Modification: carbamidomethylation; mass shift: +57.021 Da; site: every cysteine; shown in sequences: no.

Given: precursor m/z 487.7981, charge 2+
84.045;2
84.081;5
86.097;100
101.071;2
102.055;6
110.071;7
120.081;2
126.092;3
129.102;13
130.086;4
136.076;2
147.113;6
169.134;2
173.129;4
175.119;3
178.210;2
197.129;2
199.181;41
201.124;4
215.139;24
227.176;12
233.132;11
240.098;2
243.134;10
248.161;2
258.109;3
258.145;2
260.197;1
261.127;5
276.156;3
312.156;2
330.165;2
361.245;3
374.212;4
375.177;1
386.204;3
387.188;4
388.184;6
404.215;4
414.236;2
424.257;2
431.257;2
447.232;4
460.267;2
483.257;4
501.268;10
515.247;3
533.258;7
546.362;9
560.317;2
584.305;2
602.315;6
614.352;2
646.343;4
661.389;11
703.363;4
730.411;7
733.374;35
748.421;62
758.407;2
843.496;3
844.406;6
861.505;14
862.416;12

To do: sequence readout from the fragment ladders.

The precursor at m/z 487.7981, charge 2+, has a neutral mass of 973.582 Da.

y series | from C-terminus | start H2O + H+ (19.018):
y1 147.113: +128.095 = K
y2 248.161: +101.048 = T
y3 361.245: +113.084 = L/I
y5 546.362: +185.117 = possibly G + K (order not shown)
y6 661.389: +115.027 = maybe D
y7 748.421: +87.032 = S
y8 861.505: +113.084 = L/I
What is left from the last y ion to MH+: 113.08 = L/I

b series, N-terminal end first, starting from the mass of a proton (1.007):
b2 227.176: +226.169 = maybe L/I + L/I
b 614.352: +387.176 = residues not identified by this step
Difference between MH+ less water and the last b ion: 342.23 = residues not identified by this step

Combined: LLS[115.027][185.117]LTK. These steps give only the mass of each gap. Mass does not tell L from I, so L stands for either.

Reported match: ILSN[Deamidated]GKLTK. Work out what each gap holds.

N[Deamidated] weighs 115.027, for the gap of 115.027.
GK weighs 185.116, for the gap of 185.117.
Its calculated mass is 973.581 Da, and the precursor gives 973.582.

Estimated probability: 99%
Peak identities:
84.081	imm(K-NH3)
86.097	imm(L/I)
129.102	y1-H2O
130.086	y1-NH3
147.113	y1
173.129	LS-CO internal
197.129	LT-H2O internal
199.181	a2
201.124	LS internal
215.139	LT internal
227.176	b2
248.161	y2
361.245	y3
388.184	SN[Deamidated]GK internal
414.236	N[Deamidated]GKL internal
431.257	y8^2
546.362	y5
614.352	b6
661.389	y6
730.411	y7-H2O
748.421	y7
843.496	y8-H2O
861.505	y8